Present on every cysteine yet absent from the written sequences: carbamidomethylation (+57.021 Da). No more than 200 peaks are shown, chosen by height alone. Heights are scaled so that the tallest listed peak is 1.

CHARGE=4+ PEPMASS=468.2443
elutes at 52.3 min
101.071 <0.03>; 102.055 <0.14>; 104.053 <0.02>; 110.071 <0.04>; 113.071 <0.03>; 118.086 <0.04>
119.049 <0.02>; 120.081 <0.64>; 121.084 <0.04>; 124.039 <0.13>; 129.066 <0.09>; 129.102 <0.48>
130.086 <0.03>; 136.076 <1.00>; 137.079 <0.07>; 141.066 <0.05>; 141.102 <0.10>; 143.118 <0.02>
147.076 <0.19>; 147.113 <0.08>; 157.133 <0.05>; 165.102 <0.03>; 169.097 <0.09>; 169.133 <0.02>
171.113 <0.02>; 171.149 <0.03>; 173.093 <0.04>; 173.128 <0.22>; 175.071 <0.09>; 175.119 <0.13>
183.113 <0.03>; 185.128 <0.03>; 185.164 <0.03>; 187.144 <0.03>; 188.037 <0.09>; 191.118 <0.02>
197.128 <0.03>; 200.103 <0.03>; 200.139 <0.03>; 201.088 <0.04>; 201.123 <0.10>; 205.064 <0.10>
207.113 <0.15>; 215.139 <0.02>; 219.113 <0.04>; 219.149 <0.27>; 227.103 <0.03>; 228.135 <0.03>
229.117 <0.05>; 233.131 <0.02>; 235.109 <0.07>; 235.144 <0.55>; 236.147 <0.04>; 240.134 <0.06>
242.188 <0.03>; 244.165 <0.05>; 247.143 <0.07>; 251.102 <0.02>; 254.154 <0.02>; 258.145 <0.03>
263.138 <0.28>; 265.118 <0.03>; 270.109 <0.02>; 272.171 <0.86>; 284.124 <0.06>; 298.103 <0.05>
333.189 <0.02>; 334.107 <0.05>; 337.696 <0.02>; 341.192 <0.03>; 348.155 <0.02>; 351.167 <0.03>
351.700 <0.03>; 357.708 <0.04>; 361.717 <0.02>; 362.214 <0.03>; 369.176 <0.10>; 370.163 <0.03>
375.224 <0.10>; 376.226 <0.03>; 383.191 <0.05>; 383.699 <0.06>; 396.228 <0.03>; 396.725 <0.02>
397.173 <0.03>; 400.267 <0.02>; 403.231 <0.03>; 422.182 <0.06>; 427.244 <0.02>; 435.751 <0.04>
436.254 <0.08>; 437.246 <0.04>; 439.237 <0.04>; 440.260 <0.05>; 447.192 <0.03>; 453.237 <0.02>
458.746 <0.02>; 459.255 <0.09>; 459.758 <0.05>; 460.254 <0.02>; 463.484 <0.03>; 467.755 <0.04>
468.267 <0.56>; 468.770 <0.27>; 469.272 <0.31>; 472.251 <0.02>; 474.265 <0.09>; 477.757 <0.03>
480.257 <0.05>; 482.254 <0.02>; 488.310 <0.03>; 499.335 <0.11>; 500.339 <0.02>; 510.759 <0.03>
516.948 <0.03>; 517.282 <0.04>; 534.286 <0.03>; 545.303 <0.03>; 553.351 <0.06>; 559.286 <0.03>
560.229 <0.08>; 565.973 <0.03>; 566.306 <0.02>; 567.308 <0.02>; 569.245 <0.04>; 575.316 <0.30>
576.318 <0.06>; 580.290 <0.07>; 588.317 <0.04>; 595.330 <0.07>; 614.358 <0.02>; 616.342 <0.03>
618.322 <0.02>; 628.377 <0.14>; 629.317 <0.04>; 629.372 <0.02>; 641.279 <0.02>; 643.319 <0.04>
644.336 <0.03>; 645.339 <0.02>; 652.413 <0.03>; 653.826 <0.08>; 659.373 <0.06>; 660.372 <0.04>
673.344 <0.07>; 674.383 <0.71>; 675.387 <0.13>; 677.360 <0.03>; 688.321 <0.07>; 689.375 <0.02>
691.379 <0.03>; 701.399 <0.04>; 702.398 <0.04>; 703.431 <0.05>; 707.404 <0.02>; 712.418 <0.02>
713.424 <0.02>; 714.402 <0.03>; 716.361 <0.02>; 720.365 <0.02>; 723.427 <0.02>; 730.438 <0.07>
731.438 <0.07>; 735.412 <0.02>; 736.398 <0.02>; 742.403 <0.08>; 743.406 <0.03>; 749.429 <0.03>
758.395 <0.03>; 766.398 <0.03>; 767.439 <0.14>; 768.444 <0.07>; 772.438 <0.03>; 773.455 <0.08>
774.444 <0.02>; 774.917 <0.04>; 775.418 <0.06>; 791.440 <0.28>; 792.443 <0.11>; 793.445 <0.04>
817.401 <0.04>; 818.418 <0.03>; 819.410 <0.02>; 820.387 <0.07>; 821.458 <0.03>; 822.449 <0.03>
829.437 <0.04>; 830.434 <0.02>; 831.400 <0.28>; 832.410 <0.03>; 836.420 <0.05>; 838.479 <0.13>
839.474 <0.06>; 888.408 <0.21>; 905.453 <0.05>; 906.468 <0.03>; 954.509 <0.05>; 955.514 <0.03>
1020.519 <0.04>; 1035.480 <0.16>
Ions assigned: 147.113 y1 +K | 244.165 y2 +P | 400.267 y3 +R | 499.335 y4 +V | 628.377 y5 +E | 791.440 y6 +Y | 396.228 y6++ | 954.509 y7 +Y | 477.757 y7++ | 774.917 y12++ | 516.948 y12+++ | 565.973 y13+++ +F | 175.071 b2 +SS | 129.102 y1-H2O | 130.086 y1-NH3 | 766.398 y12-NH3++ | 147.076 a2 | 102.055 imm. E | 120.081 imm. F | 136.076 imm. Y | 121.084 imm. F 13C | 137.079 imm. Y 13C | 500.339 y4 13C | 517.282 y12+++ 13C | 566.306 y13+++ 13C | 775.418 y12++ 13C | 792.443 y6 13C | 793.445 y6 13C2 | 955.514 y7 13C
Putative peptide: SSFNRPNLYYEVRPK (confident)
Error: -2.8 ppm
Explained intensity: 25%
Backbone bonds with an ion: 9 of 14
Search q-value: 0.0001

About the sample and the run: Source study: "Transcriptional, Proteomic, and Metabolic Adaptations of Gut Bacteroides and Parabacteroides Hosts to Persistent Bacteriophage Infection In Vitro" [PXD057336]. Proteolysis was carried out with trypsin. The measurements used Orbitrap Exploris 480 as the mass spectrometer and HCD for fragmentation.